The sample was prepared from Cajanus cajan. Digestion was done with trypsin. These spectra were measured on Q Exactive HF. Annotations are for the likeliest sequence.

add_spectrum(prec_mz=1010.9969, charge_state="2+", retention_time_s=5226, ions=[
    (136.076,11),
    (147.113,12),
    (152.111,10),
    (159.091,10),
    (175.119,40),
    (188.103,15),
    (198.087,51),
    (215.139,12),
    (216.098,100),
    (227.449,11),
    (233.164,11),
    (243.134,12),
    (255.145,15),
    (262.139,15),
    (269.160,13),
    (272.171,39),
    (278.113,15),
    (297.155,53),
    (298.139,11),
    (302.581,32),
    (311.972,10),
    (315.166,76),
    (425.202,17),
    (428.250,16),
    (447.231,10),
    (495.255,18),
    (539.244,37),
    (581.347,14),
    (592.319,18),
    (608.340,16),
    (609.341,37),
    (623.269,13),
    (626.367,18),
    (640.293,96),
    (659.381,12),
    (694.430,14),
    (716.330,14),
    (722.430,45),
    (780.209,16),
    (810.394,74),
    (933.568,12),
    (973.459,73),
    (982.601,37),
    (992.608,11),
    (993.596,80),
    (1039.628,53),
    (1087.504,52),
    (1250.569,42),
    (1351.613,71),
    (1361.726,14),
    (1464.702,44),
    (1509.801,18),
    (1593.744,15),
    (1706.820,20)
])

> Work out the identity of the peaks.
136.076 = immonium Y, 147.113 = y1, 188.103 = a2, 198.087 = b2-H2O, 215.139 = internal LT, 216.098 = b2, 243.134 = internal LE, 262.139 = y2, 278.113 = internal YN, 297.155 = b3-H2O, 298.139 = b3-NH3, 315.166 = b3, 425.202 = y3, 428.250 = b4, 539.244 = y4, 623.269 = y5-NH3, 640.293 = y5, 810.394 = y7, 973.459 = y8, 1087.504 = y9, 1250.569 = y10, 1351.613 = y11, 1464.702 = y12, 1593.744 = y13, 1706.820 = y14

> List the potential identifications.
NTVLELTYNYGITNYDK [confident, 99%]

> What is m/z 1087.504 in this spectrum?
Peak at m/z 1087.504, assigned y9: the last 9 residues (NYGITNYDK), charge 1+.

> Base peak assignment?
The peak at m/z 216.098 belongs to b2, i.e. the first 2 residues (NT), charge 1+.